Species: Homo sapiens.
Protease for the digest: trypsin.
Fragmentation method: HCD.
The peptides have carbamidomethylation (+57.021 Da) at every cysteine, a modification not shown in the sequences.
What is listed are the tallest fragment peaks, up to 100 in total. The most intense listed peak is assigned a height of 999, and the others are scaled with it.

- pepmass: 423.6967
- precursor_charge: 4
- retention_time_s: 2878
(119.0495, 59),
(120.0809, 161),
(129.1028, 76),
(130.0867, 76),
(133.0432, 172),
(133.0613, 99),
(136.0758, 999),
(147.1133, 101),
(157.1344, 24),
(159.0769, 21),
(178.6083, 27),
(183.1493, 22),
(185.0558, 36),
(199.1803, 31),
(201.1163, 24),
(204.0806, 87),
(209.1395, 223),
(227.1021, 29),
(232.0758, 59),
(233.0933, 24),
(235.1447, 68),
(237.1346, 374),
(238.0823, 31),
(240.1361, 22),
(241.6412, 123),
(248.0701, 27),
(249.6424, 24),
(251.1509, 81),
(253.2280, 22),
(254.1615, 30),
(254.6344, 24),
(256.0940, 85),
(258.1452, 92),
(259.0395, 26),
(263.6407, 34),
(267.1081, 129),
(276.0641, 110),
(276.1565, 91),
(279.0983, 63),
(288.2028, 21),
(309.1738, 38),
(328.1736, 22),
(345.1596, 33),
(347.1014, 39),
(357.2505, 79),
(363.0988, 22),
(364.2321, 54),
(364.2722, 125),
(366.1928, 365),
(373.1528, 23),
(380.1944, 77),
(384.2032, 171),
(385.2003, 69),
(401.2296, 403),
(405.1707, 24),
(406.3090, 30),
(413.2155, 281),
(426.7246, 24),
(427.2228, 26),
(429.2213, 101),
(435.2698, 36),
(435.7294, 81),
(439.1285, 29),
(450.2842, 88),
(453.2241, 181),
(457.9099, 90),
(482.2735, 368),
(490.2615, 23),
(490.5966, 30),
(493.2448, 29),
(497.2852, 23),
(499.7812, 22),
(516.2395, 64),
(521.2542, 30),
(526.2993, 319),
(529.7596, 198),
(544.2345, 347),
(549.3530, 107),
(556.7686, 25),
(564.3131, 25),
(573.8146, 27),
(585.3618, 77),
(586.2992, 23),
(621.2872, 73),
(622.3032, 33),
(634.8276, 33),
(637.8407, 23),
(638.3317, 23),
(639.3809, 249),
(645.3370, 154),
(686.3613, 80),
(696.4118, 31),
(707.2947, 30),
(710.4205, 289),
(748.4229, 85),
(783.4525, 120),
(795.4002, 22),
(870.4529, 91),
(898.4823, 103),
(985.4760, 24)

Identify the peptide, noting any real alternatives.
HVFCYDCAILHEK (99%)

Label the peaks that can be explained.
immonium F (120.0809), y1-H2O (129.1028), y1-NH3 (130.0867), immonium C(cam) (133.0432), immonium Y (136.0758), y1 (147.1133), CA-CO internal (204.0806), a2 (209.1395), CA internal (232.0758), b2 (237.1346), DC-CO internal (248.0701), LH internal (251.1509), y2-H2O (258.1452), HE internal (267.1081), DC internal (276.0641), y2 (276.1565), YD internal (279.0983), CAI internal (345.1596), DCA internal (347.1014), ILH internal (364.2321), b3-H2O (366.1928), LHE internal (380.1944), b3 (384.2032), y3 (413.2155), y7-H2O 2+ (426.7246), y7-H2O 2+ 13C (427.2228), AILH internal (435.2698), y7 2+ (435.7294), CYD internal (439.1285), y8 2+ (493.2448), a4 (516.2395), y4 (526.2993), b4 (544.2345), y5 (639.3809), b5 (707.2947), y6 (710.4205), y7 (870.4529), y8 (985.4760)

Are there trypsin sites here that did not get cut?
None present.

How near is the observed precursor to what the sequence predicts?
By calculation the m/z is 423.6972, which means an error of -1.1 ppm.

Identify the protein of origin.
E3 ubiquitin-protein ligase Hakai (CBLL1, Q75N03), residues 127 to 139.